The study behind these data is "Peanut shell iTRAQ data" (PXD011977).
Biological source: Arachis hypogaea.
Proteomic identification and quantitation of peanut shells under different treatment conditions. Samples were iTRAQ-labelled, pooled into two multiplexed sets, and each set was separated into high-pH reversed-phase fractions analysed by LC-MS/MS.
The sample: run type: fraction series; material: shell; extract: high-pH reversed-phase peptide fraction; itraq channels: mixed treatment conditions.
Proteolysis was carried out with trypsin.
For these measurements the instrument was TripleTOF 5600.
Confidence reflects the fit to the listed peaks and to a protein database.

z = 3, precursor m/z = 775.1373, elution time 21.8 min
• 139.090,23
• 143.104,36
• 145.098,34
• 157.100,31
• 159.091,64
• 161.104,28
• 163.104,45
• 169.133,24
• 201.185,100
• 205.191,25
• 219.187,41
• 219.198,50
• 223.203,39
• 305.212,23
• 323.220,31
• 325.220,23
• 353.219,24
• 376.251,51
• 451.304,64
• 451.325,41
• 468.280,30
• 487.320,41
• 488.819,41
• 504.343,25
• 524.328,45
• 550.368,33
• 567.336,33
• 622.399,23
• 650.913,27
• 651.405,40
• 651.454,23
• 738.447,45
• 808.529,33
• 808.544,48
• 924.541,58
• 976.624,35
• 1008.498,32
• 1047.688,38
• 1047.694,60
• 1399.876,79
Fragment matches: 1399.88 -> b9, 159.09 -> immonium W, 924.54 -> y5, 376.25 -> b1, 808.54 -> b2, 451.33 -> y1, 488.82 -> b4^2, 1047.69 -> b5, 976.62 -> b4, 650.91 -> b8^2, 353.22 -> int. PVGV, 305.21 -> tag ion, 622.40 -> b7^2
Call: (+304.21)-AK(+304.21)PAAPVGVWSTVK(+304.21)
Reliability: 0.99
Alternatives: none
Calculated mass: 2322.4192 Da
Mass error: -12.5 ppm
Matched intensity: 35%
Backbone bonds with an ion: 8 of 13